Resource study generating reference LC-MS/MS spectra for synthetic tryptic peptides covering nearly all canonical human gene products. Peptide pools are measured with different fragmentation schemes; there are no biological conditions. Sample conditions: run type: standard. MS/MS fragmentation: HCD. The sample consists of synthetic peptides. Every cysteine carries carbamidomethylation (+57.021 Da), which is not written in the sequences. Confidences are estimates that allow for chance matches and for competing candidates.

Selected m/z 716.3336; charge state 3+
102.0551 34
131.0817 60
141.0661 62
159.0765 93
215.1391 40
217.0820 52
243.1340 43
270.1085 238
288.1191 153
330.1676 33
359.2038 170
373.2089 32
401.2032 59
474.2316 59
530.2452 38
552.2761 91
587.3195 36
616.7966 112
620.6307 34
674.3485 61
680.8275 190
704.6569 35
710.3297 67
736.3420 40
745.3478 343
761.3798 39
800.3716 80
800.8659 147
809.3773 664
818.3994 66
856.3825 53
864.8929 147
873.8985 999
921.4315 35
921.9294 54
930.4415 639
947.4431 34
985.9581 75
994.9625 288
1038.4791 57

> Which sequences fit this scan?
ASELEQEQEREGSSLDSPR - almost certain

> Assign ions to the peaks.
y3 (359.2038); y4 (474.2316); y5 (587.3195); y6 (674.3485); y7 (761.3798); y8 (818.3994); y9 (947.4431); y10++ (552.2761); y11++ (616.7966); y12++ (680.8275); y13++ (745.3478); y14++ (809.3773); y15++ (873.8985); y16++ (930.4415); y16+++ (620.6307); y17++ (994.9625); y18++ (1038.4791); b2 (159.0765); b3 (288.1191); b4 (401.2032); b5 (530.2452); y13-H2O++ (736.3420); y14-H2O++ (800.3716); y14-NH3++ (800.8659); y15-H2O++ (864.8929); y16-H2O++ (921.4315); y16-NH3++ (921.9294); y17-H2O++ (985.9581); b2-H2O (141.0661); b3-H2O (270.1085); a2 (131.0817); a4 (373.2089); prec-H2O+++ (710.3297); int(EL-CO) (215.1391); int(SE) (217.0820); int(EL) (243.1340); int(SEL) (330.1676); imm(E) (102.0551)